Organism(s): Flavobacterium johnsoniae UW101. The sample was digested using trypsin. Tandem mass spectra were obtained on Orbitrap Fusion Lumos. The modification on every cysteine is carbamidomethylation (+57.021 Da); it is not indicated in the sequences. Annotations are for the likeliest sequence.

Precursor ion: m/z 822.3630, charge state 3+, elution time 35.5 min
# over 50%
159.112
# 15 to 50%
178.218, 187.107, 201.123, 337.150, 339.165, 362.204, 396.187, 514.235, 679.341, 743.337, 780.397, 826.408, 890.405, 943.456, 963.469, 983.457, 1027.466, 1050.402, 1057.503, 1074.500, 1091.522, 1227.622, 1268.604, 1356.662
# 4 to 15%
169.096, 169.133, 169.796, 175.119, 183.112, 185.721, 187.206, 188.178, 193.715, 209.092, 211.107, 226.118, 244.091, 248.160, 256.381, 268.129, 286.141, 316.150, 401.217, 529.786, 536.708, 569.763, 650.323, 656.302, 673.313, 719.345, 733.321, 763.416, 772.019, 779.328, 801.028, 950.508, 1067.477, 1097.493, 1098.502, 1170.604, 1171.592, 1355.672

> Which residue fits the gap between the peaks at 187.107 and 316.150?
The two peaks differ by 129.043; this matches glutamate (E), residue mass 129.043.

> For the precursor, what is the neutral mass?
Computed: 2464.067 Da. Method: (m/z − 1.00728) × 3.

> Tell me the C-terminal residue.
K, that is, lysine.

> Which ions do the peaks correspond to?
159.112 (a2) | 169.096 (b2-H2O) | 187.107 (b2) | 248.160 (y2) | 316.150 (b3) | 362.204 (y3) | 514.235 (y8++) | 656.302 (y5) | 673.313 (b6) | 679.341 (y6-CH4SO) | 743.337 (y6) | 779.328 (b13-H2O++) | 801.028 (precursor-CH4SO+++) | 826.408 (y7-CH4SO) | 890.405 (y7) | 963.469 (y8-CH4SO) | 1027.466 (y8) | 1050.402 (b9) | 1091.522 (y9-CH4SO) | 1268.604 (y10)

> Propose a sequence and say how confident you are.
1) SVENKDDM[+15.9949]DFIQHFSFM[+15.9949]NTK (high)

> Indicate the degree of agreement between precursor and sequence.
The m/z should be 822.3631 in theory, so the error is -0.1 ppm.